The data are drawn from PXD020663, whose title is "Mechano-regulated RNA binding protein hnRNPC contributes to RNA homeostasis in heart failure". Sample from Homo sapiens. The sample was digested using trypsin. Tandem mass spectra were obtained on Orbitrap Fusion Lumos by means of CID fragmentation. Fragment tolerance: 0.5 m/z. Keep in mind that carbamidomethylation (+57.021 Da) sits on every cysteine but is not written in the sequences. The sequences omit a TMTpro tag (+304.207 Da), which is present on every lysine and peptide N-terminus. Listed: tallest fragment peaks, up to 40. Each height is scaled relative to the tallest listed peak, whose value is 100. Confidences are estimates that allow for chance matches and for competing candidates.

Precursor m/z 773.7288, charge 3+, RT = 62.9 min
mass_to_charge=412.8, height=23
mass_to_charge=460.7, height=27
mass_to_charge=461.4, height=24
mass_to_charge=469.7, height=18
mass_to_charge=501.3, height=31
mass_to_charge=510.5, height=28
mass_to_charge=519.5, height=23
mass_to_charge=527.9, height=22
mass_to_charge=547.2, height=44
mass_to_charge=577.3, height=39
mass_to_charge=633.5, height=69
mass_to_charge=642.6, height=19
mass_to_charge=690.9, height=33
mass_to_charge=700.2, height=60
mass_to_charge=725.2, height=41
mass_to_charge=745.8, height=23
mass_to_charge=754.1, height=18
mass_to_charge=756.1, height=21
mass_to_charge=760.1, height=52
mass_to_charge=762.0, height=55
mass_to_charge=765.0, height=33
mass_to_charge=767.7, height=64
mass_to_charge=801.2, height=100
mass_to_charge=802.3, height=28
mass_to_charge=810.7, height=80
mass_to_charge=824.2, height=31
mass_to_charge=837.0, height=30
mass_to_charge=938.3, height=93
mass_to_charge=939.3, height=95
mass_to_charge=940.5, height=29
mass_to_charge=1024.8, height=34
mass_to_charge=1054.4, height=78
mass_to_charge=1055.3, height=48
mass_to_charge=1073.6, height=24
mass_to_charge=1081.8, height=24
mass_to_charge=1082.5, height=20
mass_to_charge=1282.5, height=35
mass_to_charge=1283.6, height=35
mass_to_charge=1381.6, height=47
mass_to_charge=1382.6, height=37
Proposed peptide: SWFVDDVEVHTAQTQPR
Confidence: near certain, 99%
Modifications: only the fixed ones
Calculated mass: 2318.1616 Da
Error: +1.3 ppm
Precursor neutral mass: 2318.165 Da
Peptide ends: one end was not made by the enzyme
Peak labels: 501.3 y4, 700.2 y6, 801.2 y7, 938.3 y8, 469.7 y8^2, 519.5 y9^2, 633.5 y11^2, 690.9 y12^2, 725.2 b3, 412.8 b4^2, 939.3 b5, 1054.4 b6, 1282.5 b8, 1381.6 b9, 760.1 b10^2, 810.7 b11^2, 1024.8 b15^2, 460.7 y8-18^2 or y12^3, 510.5 y9-17^2 or y9-18^2, 767.7 parent-18^3, 802.3 y7+i, 940.5 b5+i, 1055.3 b6+i, 1283.6 b8+i, 1382.6 b9+i